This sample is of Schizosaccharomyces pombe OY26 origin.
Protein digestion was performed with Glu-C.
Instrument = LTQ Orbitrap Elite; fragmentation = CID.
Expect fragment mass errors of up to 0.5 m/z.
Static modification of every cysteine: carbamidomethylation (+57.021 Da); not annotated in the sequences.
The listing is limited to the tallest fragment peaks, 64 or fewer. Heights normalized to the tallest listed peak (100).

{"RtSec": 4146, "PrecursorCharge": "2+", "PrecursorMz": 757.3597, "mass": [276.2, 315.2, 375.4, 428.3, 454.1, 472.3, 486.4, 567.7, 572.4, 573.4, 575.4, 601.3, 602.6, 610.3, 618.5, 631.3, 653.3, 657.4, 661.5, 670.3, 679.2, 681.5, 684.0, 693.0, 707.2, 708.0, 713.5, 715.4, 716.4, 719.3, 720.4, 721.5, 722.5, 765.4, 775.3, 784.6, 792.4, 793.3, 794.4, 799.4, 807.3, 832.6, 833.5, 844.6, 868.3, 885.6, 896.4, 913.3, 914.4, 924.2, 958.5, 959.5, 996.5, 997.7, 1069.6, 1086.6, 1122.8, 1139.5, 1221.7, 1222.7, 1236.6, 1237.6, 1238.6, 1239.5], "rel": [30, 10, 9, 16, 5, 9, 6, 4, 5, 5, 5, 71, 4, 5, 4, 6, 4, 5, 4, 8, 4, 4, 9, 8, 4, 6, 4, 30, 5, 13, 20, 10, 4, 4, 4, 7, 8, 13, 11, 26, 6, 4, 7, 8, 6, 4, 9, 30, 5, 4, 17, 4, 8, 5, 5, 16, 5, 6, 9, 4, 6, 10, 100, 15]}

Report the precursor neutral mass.
First m/z − 1.00728, then × 2: 1512.705 Da.

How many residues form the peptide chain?
Residues: 13.

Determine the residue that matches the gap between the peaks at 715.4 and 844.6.
A residue mass of 129.0, that of glutamate (E), matches the observed gap of 129.2.

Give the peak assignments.
y2+ at 276.2; b3+ at 315.2; y3+ at 375.4; b4+ at 428.3; y4-H2O+ at 486.4; y5+ at 601.3; b6-NH3+ at 653.3; y11++ at 657.4; b6+ at 670.3; b12++ or y12-H2O++ at 684.0; y12++ at 693.0; y6+ at 715.4; y6+ 13C at 716.4; b7+ at 799.4; y7+ at 844.6; b8-NH3+ at 896.4; b8+ at 913.3; b8+ 13C at 914.4; y8+ at 958.5; y8+ 13C at 959.5; y9+ at 1086.6; b10+ at 1139.5; b11+ at 1238.6; b11+ 13C at 1239.5

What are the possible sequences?
[+42.0106]-SANLQNENPEVKE (0.99)

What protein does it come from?
MIP18 family protein C144.16 (SPAC144.16, Q9UTL0), residues 2 to 14.

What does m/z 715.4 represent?
m/z 715.4 is due to y6+, that is, the last 6 residues (NPEVKE), charge 1+.

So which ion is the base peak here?
m/z 1238.6 is b11+: the first 11 residues (SANLQNENPEV), charge 1+.

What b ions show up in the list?
b3, b4, b6, b7, b8, b10 and b11.